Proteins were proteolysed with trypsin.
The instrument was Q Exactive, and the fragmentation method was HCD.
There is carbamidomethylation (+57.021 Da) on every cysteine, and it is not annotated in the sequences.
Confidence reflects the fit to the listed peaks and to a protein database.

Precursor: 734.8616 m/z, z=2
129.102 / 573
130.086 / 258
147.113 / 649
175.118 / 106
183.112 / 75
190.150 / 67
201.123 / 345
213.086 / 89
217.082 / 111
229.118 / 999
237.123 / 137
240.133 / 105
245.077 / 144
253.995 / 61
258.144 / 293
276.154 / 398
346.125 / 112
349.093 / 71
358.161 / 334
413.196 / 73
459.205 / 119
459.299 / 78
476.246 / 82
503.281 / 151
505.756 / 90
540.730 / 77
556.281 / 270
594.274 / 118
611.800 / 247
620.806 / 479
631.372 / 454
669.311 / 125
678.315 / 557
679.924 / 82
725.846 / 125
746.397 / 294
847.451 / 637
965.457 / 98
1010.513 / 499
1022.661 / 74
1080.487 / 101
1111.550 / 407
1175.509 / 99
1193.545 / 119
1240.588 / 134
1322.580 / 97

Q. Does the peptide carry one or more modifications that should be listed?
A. Negative.

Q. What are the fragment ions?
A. y1 +K at 147.113, y2 +E at 276.154, y4 +NI at 503.281, y5 +K at 631.372, y6 +D at 746.397, y7 +T at 847.451, y8 +Y at 1010.513, y8^2 at 505.756, y9 +T at 1111.550, y9^2 at 556.281, y10 +E at 1240.588, y10^2 at 620.806, y11^2 +D at 678.315, b2 +ID at 229.118, b3 +E at 358.161, b4 +T at 459.205, b9 at 1080.487, b10 +I at 1193.545, b11 +E at 1322.580, y1-18 at 129.102, y1-17 at 130.086, y2-18 at 258.144, y10-18^2 at 611.800, y11-18^2 at 669.311, a2 at 201.123, prec-18^2 at 725.846, internal TD at 217.082, internal DE at 245.077, internal DET at 346.125

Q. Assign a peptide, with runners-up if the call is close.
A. IDETYTDKNIEK
Confidence: 0.99